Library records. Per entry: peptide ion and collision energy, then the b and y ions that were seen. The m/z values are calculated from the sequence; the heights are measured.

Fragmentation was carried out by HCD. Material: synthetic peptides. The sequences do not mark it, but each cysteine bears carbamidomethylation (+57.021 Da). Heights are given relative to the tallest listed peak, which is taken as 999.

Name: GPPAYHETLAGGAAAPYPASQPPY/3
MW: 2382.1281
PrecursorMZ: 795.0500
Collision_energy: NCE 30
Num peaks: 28
155.081 39 b2
182.081 62 y1
279.134 431 y2
323.171 13 b4
376.187 999 y3
486.235 23 b5
519.256 16 b10(2+)
547.767 24 b11(2+)
576.278 30 b12(2+)
611.796 79 b13(2+)
647.315 58 b14(2+)
682.833 21 b15(2+)
731.360 17 b16(2+)
752.336 16 b7
759.367 61 y7
812.891 17 b17(2+)
853.384 17 b8
949.458 12 y19(2+)
966.468 35 b9
1019.483 37 y9
1037.505 46 b10
1090.520 15 y10
1094.526 14 b11
1151.548 27 b12
1222.585 24 b13
1293.622 44 b14
1364.659 94 b15
1624.775 21 b17

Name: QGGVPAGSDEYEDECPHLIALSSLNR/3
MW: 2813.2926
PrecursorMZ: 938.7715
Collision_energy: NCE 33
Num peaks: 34
175.119 232 y1
186.087 119 b2
243.109 103 b3
289.162 93 y2
342.177 120 b4
402.246 61 y3
439.230 34 b5
489.278 169 y4
510.267 49 b6
562.333 147 y10(2+)
576.310 423 y5
610.859 220 y11(2+)
689.394 353 y6
690.874 81 y12(2+)
755.396 127 y13(2+)
760.431 999 y7
812.909 142 y14(2+)
873.515 794 y8
877.431 133 y15(2+)
958.962 205 y16(2+)
986.599 465 y9
1023.483 84 y17(2+)
1080.997 135 y18(2+)
1123.658 128 y10
1124.513 141 y19(2+)
1153.024 333 y20(2+)
1188.542 113 y21(2+)
1220.711 756 y11
1237.069 189 y22(2+)
1286.603 42 y23(2+)
1380.742 202 y12
1509.784 89 y13
1624.811 88 y14
1753.854 43 y15

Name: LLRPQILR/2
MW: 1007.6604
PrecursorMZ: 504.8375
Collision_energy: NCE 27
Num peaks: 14
175.119 999 y1
227.175 177 b2
288.203 89 y2
304.698 49 b5(2+)
313.703 73 y5(2+)
361.240 73 b6(2+)
383.277 323 b3
391.753 61 y6(2+)
417.782 88 b7(2+)
448.295 87 y7(2+)
608.388 102 b5
626.398 898 y5
721.472 296 b6
834.556 719 b7

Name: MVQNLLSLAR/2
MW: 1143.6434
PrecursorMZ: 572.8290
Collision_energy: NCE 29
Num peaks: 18
175.119 74 y1
231.116 322 b2
246.156 111 y2
336.724 5 y6(2+)
359.175 199 b3
359.240 118 y3
446.272 651 y4
457.775 167 y8(2+)
473.218 94 b4
507.309 50 y9(2+)
559.356 857 y5
586.302 141 b5
672.440 307 y6
699.386 22 b6
786.483 800 y7
914.542 999 y8
970.539 3 b9
1013.610 100 y9

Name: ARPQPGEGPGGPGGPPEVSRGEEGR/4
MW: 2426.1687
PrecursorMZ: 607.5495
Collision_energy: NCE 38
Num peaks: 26
175.119 222 y1
232.140 315 y2
235.121 47 y6(3+)
275.658 95 b5(2+)
297.154 75 y8(3+)
325.198 136 b3
361.183 151 y3
442.885 170 y13(3+)
445.228 108 y8(2+)
445.728 138 b9(2+)
490.226 39 y4
513.250 152 y16(3+)
547.247 120 y5
550.310 446 b5
558.276 176 y10(2+)
606.802 54 y11(2+)
608.297 285 b14(2+)
626.629 47 y20(3+)
663.823 999 y13(2+)
712.350 177 y14(2+)
736.374 51 b7
769.371 527 y16(2+)
769.871 395 b17(2+)
862.921 126 b19(2+)
890.448 347 b9
1101.544 68 b12

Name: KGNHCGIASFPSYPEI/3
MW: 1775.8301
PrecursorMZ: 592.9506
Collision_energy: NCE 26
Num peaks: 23
132.102 320 y1
261.145 52 y2
358.197 999 y3
384.185 23 b7(2+)
419.703 43 b8(2+)
437.226 19 b4
463.219 50 b9(2+)
521.261 52 y4
536.753 214 b10(2+)
585.280 132 b11(2+)
608.293 33 y5
628.796 385 b12(2+)
654.278 18 b6
705.345 37 y6
710.327 427 b13(2+)
758.854 64 b14(2+)
767.362 61 b7
823.375 196 b15(2+)
838.399 52 b8
925.431 62 b9
1072.499 192 b10
1256.584 20 b12
1419.647 16 b13

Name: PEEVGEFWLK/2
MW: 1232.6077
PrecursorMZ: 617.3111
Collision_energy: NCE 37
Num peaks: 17
147.113 361 y1
227.103 999 b2
260.197 370 y2
356.145 821 b3
446.276 415 y3
455.214 140 b4
512.235 26 b5
593.345 297 y4
641.278 142 b6
722.387 54 y5
779.409 403 y6
788.346 121 b7
878.477 220 y7
974.425 9 b8
1007.520 227 y8
1087.510 5 b9
1136.562 234 y9

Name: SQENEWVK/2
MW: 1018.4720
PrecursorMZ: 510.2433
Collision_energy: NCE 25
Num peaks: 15
147.113 156 y1
216.098 505 b2
246.181 70 y2
345.140 61 b3
402.698 2 y6(2+)
432.261 75 y3
459.183 9 b4
466.727 73 y7(2+)
561.303 47 y4
588.226 26 b5
675.346 219 y5
774.305 22 b6
804.389 999 y6
873.374 33 b7
932.447 9 y7

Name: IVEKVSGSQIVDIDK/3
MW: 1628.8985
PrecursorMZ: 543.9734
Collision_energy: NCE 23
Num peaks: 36
147.113 42 y1
213.160 349 b2
262.140 54 y2
295.163 48 y5(2+)
342.202 21 b3
351.705 85 y6(2+)
357.213 35 b7(2+)
375.224 72 y3
400.729 39 b8(2+)
415.735 51 y7(2+)
459.251 28 y8(2+)
464.759 197 b9(2+)
470.297 5 b4
487.761 9 y9(2+)
490.251 207 y4
521.301 110 b10(2+)
531.277 17 y10(2+)
569.366 22 b5
570.835 21 b11(2+)
580.812 7 y11(2+)
589.319 673 y5
628.348 20 b12(2+)
644.859 63 y12(2+)
656.398 22 b6
702.403 384 y6
709.380 999 y13(2+)
713.419 22 b7
742.404 9 b14(2+)
758.914 407 y14(2+)
800.451 72 b8
830.462 42 y7
928.510 243 b9
974.515 16 y9
1041.594 28 b10
1061.547 25 y10
1160.616 18 y11